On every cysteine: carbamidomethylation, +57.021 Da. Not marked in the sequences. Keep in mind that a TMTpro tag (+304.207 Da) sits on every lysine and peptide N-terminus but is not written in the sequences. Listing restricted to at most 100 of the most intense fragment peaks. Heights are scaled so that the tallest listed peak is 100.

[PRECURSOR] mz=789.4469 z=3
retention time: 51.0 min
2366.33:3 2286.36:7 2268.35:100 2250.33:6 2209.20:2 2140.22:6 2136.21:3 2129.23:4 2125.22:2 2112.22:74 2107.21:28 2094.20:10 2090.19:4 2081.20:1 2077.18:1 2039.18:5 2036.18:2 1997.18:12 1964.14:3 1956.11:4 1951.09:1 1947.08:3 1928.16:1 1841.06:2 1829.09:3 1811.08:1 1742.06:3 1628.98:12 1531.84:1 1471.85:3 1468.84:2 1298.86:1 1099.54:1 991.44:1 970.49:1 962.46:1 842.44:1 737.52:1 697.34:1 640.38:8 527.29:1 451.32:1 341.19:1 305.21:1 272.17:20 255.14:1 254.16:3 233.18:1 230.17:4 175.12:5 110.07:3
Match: KKEQSDISVS[+79.9663]PR (very high)
Monoisotopic mass: 2365.3188 Da
Precursor error: +0.0 ppm
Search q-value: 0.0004
Precursor neutral mass: 2365.319 Da
Peak identities: 175.12 = y1; 272.17 = y2; 737.52 = b1; 1298.86 = b3; 1628.98 = b6; 1742.06 = b7; 1829.09 = b8; 1928.16 = b9; 254.16 = y2-18; 255.14 = y2-17; 341.19 = y3-98; 527.29 = y5-98; 640.38 = y6-98; 842.44 = y8-98; 970.49 = y9-98; 1099.54 = y10-98; 1531.84 = y11-98; 1811.08 = b8-18; 1997.18 = b10-98; 2366.33 = p; 305.21 = tag ion

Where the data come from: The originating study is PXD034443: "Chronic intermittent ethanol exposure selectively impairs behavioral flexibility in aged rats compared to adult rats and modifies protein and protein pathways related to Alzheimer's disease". Sample from Rattus norvegicus. Conditions of this sample: material: hippocampus; time: aged (70 weeks old at start); extract: phosphopeptide enrichment; tmt mix: ethanol gavage and water gavage rats; fraction: 4. Protein digestion was performed with trypsin. Instrument used: Q Exactive HF.